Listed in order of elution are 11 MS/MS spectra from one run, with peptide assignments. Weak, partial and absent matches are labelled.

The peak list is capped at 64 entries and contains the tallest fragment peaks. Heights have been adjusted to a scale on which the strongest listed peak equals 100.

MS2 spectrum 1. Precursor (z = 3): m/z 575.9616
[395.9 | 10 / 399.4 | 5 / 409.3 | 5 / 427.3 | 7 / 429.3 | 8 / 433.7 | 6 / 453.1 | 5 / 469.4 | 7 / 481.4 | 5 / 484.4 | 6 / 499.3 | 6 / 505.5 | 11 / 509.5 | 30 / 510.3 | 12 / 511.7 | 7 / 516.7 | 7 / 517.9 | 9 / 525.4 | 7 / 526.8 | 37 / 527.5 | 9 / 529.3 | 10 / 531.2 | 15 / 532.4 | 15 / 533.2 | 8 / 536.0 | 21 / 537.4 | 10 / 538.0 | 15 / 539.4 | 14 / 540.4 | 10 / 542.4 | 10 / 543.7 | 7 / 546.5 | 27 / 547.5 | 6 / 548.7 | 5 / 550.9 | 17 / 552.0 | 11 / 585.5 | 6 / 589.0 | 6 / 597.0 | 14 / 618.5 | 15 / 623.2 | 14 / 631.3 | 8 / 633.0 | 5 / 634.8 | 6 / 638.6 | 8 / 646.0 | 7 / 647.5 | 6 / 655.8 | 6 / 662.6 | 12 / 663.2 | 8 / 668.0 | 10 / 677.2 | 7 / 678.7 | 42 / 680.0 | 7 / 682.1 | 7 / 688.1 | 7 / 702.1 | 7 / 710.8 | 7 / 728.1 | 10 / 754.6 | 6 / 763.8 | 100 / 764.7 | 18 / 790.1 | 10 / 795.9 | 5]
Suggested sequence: TVAVYSEADKHGGHVR
Confidence: 55%
Measured neutral mass: 1724.863 Da
Matched peaks:
y5	525.4
y11^2	597.0
y12^2	678.7
y13^2	728.1
y14^2	763.8

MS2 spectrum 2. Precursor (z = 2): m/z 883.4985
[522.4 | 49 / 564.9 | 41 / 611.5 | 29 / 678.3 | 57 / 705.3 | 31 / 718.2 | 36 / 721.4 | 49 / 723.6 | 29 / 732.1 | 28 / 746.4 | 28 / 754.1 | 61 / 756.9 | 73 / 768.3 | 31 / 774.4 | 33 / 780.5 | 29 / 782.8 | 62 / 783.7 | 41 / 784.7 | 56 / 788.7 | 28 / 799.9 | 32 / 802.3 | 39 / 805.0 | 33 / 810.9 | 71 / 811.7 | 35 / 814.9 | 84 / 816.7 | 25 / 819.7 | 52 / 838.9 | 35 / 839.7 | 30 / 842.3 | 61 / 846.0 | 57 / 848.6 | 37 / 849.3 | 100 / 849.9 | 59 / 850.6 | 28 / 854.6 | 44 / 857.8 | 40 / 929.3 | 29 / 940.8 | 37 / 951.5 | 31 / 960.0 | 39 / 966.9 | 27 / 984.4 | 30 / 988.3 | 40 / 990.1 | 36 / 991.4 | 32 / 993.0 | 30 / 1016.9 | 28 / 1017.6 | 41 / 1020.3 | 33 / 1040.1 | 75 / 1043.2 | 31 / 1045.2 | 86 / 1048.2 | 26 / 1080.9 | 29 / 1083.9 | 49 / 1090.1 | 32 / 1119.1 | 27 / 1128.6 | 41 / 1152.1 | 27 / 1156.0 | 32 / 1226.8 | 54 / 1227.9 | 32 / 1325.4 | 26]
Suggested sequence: SDEHAALKRAVNTLLK
Confidence: 45%
Measured neutral mass: 1764.982 Da
Matched peaks:
b6	611.5
y13^2	718.2
y10	1156.0
y11	1226.8
y11 M+1	1227.9

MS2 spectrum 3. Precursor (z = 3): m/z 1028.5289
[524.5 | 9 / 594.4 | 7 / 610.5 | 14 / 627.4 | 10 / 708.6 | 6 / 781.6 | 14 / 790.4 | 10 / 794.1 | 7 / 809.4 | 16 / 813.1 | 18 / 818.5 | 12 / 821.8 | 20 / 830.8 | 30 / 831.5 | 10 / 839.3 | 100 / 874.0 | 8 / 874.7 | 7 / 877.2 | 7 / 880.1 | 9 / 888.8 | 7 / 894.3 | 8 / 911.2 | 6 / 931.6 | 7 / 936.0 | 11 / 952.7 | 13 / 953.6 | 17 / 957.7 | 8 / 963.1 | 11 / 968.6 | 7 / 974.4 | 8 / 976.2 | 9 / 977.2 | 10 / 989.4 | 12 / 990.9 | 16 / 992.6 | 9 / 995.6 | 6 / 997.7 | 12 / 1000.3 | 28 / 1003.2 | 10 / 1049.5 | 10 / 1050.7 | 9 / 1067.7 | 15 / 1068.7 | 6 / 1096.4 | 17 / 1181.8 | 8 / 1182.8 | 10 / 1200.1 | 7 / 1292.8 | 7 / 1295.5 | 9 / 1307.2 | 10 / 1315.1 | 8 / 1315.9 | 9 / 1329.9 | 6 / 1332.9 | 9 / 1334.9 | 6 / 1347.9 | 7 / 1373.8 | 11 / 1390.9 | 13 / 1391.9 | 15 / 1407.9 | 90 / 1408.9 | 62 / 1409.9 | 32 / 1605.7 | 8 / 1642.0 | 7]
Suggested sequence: FRPAIRPNDQPRLDPEVRYVSTASNQG
Confidence: 40%
Measured neutral mass: 3082.565 Da
Matched peaks:
b13^2	781.6
y15^2	818.5
b14^2	839.3
b23^3	894.3
b8	952.7
b17-H2O^2	992.6
y18-H2O^2	1000.3
b9	1067.7
b9 M+1	1068.7
y11	1181.8
y25^2	1390.9
y13	1407.9
y13 M+1	1408.9

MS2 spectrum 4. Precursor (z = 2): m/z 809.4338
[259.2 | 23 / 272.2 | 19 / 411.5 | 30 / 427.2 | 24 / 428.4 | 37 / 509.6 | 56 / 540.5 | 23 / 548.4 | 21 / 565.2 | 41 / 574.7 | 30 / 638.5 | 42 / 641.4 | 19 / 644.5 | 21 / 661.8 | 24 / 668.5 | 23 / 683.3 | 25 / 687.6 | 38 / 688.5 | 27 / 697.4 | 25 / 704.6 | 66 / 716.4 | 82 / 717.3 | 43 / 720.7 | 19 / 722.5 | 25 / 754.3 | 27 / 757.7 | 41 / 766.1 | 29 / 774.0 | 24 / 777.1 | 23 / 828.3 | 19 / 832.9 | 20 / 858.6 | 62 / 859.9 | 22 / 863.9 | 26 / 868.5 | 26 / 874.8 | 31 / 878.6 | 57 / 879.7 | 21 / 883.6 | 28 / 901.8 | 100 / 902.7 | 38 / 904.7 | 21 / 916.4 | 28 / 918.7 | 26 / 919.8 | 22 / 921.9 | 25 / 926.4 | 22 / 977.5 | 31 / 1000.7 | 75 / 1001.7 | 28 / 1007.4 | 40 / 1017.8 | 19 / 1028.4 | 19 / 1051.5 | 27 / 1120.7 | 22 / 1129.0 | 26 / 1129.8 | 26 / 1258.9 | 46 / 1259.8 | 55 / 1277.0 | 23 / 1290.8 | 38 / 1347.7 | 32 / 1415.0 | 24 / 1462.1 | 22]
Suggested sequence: SVGVEEVTLFERPR
Confidence: 99%
Modifications: none
Precursor mass error: +0.5 ppm
Intensity explained: 19%
Measured neutral mass: 1616.853 Da
Matched peaks:
y2	272.2
y3	428.4
y8^2	509.6
y10^2	638.5
y5	704.6
y12^2	716.4
b13^2	722.5
y13^2	766.1
y7	918.7
y8	1017.8

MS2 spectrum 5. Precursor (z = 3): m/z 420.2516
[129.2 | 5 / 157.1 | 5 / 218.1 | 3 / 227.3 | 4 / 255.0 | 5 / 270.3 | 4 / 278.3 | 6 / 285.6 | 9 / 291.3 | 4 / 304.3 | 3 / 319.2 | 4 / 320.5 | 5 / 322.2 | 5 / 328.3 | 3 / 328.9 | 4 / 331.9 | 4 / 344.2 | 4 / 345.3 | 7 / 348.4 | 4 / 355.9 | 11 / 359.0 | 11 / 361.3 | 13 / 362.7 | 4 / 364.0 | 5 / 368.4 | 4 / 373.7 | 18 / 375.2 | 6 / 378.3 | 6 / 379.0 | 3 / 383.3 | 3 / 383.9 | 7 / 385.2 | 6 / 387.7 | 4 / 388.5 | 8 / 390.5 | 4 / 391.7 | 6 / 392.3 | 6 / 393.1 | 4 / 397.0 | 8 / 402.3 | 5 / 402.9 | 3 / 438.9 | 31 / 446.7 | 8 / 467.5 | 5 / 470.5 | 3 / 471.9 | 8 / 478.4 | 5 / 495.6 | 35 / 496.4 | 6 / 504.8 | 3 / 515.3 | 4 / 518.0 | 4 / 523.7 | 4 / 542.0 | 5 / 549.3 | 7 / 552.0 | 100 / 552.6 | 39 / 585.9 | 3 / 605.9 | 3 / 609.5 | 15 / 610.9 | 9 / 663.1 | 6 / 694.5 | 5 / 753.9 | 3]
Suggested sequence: unknown
Measured neutral mass: 1257.733 Da

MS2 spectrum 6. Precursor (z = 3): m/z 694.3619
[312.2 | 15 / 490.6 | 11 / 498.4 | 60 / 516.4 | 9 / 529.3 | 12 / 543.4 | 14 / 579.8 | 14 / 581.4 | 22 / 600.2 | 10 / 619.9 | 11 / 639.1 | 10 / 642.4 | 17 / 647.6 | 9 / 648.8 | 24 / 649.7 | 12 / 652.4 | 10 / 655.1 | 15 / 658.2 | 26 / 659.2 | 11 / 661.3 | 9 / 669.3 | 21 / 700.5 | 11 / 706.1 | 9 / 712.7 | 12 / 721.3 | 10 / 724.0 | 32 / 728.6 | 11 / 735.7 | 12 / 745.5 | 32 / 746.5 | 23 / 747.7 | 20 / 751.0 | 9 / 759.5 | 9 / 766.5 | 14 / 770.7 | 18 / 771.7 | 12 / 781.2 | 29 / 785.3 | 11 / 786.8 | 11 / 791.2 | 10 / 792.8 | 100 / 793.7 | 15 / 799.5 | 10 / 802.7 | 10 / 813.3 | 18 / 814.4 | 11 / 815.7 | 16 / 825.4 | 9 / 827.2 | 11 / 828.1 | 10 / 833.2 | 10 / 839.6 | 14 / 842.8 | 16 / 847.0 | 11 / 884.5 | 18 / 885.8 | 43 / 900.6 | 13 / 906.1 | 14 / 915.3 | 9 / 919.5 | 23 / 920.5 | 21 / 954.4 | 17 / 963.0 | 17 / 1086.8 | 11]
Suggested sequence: SRAVESDLVERLLDGEHR
Confidence: 75%
Measured neutral mass: 2080.064 Da
Matched peaks:
y2	312.2
y4	498.4
b5	543.4
b7	745.5
b14^2	792.8
y7	839.6
b16^2	885.8
y16^2	919.5
b17^2	954.4
b10	1086.8

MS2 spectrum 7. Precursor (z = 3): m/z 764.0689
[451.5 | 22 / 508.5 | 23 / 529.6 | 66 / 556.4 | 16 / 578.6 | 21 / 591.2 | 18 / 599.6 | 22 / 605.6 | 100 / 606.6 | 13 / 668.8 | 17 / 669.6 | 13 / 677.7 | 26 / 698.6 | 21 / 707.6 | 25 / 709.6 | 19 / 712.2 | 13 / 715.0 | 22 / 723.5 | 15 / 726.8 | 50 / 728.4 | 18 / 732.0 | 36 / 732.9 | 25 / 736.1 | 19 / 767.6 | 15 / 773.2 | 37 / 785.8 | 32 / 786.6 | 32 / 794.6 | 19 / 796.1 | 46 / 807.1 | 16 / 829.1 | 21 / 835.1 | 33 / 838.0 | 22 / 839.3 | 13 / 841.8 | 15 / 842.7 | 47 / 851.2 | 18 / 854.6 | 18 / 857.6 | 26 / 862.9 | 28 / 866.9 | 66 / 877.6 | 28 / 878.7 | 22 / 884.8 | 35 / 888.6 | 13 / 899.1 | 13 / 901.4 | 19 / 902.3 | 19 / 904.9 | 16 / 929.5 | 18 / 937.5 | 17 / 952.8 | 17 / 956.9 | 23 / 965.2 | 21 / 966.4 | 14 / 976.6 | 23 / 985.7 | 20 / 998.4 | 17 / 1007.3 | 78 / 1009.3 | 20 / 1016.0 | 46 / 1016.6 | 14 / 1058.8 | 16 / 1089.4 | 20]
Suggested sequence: LFTDLLSEQADRNGAGRLTGR
Confidence: 55%
Measured neutral mass: 2289.185 Da
Matched peaks:
y10^2	529.6
y17^3	605.6
y20^3	726.8
y15^2	794.6
y16^2	851.2
y9	901.4
y18^2	965.2
y19^2	1016.0
b20^2	1058.8

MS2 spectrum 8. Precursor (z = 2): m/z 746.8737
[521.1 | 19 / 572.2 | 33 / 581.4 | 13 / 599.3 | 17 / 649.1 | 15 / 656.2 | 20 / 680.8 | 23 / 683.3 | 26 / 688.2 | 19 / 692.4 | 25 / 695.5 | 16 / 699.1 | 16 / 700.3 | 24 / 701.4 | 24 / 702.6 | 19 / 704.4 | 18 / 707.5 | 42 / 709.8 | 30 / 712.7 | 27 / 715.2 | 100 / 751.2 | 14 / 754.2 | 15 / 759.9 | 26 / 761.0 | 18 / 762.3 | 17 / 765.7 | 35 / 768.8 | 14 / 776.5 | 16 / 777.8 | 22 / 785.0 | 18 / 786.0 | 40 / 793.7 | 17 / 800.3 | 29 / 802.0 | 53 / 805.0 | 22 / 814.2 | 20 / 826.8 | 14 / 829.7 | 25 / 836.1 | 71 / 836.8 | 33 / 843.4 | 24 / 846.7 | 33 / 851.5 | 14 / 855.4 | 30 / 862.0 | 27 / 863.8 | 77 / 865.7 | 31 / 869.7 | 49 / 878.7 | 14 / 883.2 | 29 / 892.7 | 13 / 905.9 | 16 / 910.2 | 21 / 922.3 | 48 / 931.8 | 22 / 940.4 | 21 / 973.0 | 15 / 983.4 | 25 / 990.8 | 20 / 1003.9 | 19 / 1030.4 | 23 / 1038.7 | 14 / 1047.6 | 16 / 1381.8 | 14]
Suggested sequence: none found
Measured neutral mass: 1491.733 Da

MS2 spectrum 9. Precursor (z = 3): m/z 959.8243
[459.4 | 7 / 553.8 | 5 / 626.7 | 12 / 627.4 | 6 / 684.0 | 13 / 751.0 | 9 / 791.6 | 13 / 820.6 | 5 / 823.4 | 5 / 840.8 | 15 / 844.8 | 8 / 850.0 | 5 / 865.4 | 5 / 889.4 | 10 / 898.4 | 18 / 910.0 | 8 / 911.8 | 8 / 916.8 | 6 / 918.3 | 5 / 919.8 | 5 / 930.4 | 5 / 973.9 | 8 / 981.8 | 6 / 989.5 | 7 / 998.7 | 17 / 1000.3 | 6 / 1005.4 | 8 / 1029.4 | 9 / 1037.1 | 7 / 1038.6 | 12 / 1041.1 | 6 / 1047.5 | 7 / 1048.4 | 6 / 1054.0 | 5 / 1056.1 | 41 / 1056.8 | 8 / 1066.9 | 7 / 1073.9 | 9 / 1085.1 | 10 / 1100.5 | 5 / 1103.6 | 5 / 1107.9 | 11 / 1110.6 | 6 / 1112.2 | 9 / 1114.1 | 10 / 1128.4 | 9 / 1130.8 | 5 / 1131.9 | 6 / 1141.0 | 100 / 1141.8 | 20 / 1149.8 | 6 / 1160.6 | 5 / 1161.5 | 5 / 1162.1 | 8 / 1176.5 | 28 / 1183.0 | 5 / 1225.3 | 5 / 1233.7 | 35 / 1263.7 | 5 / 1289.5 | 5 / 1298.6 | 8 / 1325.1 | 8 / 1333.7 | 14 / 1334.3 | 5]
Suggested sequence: VLAENAGLDSIDTLVDLRAAHEDGQVR
Confidence: 85%
Modifications: none
Precursor mass error: -4.1 ppm
Intensity explained: 30%
Measured neutral mass: 2876.451 Da
Matched peaks:
y4	459.4
y11^2	626.7
y12^2	684.0
y7-NH3	823.4
y15^2	840.8
y16^2	898.4
y20^2	1112.2
y21^2	1141.0
y22^2	1176.5

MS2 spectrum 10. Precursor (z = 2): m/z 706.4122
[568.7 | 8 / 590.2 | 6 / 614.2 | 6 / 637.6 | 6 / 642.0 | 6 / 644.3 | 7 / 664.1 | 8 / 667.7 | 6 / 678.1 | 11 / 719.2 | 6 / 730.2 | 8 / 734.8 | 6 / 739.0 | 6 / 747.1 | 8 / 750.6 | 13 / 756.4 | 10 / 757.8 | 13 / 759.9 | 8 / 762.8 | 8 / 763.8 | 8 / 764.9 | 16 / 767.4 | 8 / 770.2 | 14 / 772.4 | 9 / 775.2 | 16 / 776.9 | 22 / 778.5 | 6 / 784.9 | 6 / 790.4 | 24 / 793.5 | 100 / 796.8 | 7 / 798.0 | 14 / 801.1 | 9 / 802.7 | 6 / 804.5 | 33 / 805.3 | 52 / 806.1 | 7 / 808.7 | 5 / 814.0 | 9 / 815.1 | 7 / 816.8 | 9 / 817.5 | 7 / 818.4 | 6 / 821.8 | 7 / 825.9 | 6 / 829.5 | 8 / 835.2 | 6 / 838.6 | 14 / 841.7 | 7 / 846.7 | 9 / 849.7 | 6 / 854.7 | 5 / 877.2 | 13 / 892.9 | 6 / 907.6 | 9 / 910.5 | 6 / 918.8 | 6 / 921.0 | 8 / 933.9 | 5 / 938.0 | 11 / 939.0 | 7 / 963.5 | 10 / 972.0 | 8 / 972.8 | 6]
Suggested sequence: no reliable match
Measured neutral mass: 1410.810 Da

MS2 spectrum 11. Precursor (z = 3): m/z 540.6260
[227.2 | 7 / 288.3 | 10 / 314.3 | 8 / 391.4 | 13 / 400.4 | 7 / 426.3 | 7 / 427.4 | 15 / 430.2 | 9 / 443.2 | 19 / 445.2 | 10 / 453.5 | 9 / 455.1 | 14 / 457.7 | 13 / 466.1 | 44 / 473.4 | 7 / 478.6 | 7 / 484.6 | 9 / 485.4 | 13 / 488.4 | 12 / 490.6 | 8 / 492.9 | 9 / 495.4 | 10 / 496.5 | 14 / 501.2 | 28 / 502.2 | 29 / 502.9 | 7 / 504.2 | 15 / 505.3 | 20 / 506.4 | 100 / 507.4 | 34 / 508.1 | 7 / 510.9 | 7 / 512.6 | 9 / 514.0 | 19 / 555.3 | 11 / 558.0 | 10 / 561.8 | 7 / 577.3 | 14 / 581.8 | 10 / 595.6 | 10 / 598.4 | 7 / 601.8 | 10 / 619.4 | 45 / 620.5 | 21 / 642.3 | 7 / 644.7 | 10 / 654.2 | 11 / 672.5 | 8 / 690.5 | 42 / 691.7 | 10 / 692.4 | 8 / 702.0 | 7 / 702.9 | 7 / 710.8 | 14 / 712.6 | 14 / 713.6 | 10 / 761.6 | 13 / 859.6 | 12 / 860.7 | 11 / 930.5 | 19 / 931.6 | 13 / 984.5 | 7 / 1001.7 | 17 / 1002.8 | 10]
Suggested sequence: none found
Measured neutral mass: 1618.856 Da

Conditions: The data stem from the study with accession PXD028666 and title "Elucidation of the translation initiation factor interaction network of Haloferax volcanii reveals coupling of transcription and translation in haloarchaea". Species sampled: Haloferax volcanii. The study maps the protein-protein interaction network of archaeal translation initiation factors and RNA polymerase subunits in Haloferax volcanii. N-terminally His6-tagged baits were overproduced in deletion or wild-type strains, affinity isolated under high salt, and co-isolated proteins identified by LC-MS/MS, with DHFR-overproducing and empty-vector strains as negative controls, in three biological replicates. Proteins were digested with trypsin. Peptides were fragmented with CID and the spectra were recorded on LTQ Orbitrap Velos. MS2 resolution: low (0.5 m/z tolerance).